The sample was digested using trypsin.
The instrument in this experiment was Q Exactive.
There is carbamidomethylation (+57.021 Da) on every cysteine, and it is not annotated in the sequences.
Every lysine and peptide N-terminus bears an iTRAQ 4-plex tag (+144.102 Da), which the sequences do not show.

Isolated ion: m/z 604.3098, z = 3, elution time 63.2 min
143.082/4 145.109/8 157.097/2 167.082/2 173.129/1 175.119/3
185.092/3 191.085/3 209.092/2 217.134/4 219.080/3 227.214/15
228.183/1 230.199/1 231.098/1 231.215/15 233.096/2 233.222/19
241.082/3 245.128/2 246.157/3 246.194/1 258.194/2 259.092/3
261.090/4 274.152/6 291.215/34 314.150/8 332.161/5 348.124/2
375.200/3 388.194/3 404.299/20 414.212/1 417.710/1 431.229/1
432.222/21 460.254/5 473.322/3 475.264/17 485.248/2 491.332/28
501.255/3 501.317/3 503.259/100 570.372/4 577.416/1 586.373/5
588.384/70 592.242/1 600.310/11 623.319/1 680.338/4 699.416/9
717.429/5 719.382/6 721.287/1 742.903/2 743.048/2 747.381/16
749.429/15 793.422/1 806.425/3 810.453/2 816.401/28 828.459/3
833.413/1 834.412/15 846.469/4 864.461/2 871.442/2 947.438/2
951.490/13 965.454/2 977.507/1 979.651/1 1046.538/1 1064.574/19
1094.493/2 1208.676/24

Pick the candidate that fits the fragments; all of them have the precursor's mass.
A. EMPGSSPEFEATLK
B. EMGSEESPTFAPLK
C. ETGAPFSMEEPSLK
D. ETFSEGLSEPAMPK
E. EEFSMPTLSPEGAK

Best fit: C
b and y ion matches: 3 for A, 3 for B, 16 for C, 3 for D and 2 for E.

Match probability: 0.99
Annotated peaks: y1 = 291.22 | y2 = 404.30 | y3 = 491.33 | y4 = 588.38 | y5 = 717.43 | y6 = 846.47 | y7 = 977.51 | b1 = 274.15 | b2 = 375.20 | b3 = 432.22 | b4 = 503.26 | b5 = 600.31 | b6 = 747.38 | b7 = 834.41 | b8 = 965.45 | b9 = 1094.49 | y3-H2O = 473.32 | y4-H2O = 570.37 | y5-H2O = 699.42 | y6-H2O = 828.46 | y8-H2O = 1046.54 | b3-H2O = 414.21 | b4-H2O = 485.25 | b7-H2O = 816.40 | b8-H2O = 947.44 | a1 = 246.16 | a4 = 475.26 | a6 = 719.38 | PS-CO internal = 157.10 | PS-H2O internal = 167.08 | PS internal = 185.09 | SM-CO internal = 191.09 | PF-CO internal = 217.13 | SM internal = 219.08 | EE-CO internal = 231.10 | ME-CO internal = 233.10 | EE-H2O internal = 241.08 | PF internal = 245.13 | EE internal = 259.09 | ME internal = 261.09 | PFS-H2O internal = 314.15 | PFS internal = 332.16 | SME internal = 348.12 | PFSME internal = 592.24 | PFSMEE internal = 721.29 | tag ion = 145.11